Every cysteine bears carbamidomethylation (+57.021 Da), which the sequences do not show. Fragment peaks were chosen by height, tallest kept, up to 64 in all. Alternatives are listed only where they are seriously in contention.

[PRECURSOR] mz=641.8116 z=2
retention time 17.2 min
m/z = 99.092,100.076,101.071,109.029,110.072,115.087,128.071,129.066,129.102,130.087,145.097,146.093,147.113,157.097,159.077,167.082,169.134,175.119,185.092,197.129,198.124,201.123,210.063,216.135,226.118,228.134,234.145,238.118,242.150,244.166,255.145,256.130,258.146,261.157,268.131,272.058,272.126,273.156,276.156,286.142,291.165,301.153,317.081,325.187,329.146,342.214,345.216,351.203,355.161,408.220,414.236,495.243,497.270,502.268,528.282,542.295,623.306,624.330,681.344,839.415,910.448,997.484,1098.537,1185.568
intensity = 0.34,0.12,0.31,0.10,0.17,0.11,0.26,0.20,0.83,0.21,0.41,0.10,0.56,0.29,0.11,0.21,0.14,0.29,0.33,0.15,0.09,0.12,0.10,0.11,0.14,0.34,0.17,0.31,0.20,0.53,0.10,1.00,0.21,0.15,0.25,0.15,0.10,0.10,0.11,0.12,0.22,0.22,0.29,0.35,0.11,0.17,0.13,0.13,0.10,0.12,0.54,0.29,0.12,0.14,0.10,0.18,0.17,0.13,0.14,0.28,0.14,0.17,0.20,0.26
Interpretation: PSTSASASVSSSSK, probability 99%
Chemical formula: C50H87N15O24
Error: +3.0 ppm
Matched intensity: 34%
Bond coverage: 9 of 13
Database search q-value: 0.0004
Protein match: WD repeat-containing protein 89 (CELE_T18D3.1, Q22540)
Location: 393-406
Taxon: Caenorhabditis elegans
Neutral mass: 1281.609 Da
Labelled peaks:
147.113 y1 +K
234.145 y2 +S
495.243 y5 +SSS
681.344 y7 +SV
839.415 y9 +SA
910.448 y10 +A
997.484 y11 +S
1098.537 y12 +T
1185.568 y13 +S
185.092 b2 +PS
286.142 b3 +T
129.102 y1-H2O
130.087 y1-NH3
216.135 y2-H2O
167.082 b2-H2O
268.131 b3-H2O
355.161 b4-H2O
157.097 a2
258.146 a3

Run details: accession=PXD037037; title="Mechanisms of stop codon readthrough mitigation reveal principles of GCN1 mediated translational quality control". Organisms in this study: Caenorhabditis elegans and Homo sapiens. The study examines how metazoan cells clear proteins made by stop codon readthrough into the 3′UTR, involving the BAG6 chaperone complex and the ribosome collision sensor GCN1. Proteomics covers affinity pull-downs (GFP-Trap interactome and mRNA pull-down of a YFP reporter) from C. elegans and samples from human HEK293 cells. Proteolytic enzyme: trypsin. Peptides were fragmented with HCD and the spectra were recorded on Q Exactive HF.